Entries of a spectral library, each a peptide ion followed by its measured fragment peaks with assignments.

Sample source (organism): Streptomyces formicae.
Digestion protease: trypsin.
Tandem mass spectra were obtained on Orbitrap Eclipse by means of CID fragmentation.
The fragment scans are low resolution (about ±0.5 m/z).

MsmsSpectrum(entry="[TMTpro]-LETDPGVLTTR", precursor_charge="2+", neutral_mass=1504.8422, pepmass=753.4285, mass_to_charge=[390.3, 418.3, 547.3, 643.3, 648.4, 691.5, 718.6, 725.4, 726.3, 726.8, 727.3, 731.4, 732.4, 735.3, 735.7, 739.4, 743.4, 744.4, 745.4, 762.4, 763.4, 764.4, 858.4, 959.5, 1016.5, 1088.5, 1129.7, 1276.6, 1344.7, 1345.7, 1346.8, 1347.6, 1348.7, 1349.8, 1350.7, 1351.7], height=[0.011, 0.036, 0.041, 0.011, 0.015, 0.016, 0.013, 0.010, 0.011, 0.028, 0.021, 0.078, 0.012, 0.011, 0.016, 0.014, 1.000, 0.165, 0.020, 0.014, 0.718, 0.063, 0.011, 0.021, 0.027, 0.043, 0.010, 0.015, 0.016, 0.069, 0.026, 0.026, 0.060, 0.048, 0.039, 0.021], assignment=["a1", "b1", "b2", "", "b3", "", "", "y7-H2O", "", "", "", "", "", "", "", "", "y7", "", "", "", "b4", "b4 M+1", "", "y9", "b7", "y10", "b8", "", "", "", "", "", "", "", "", ""])
Certainty: 99%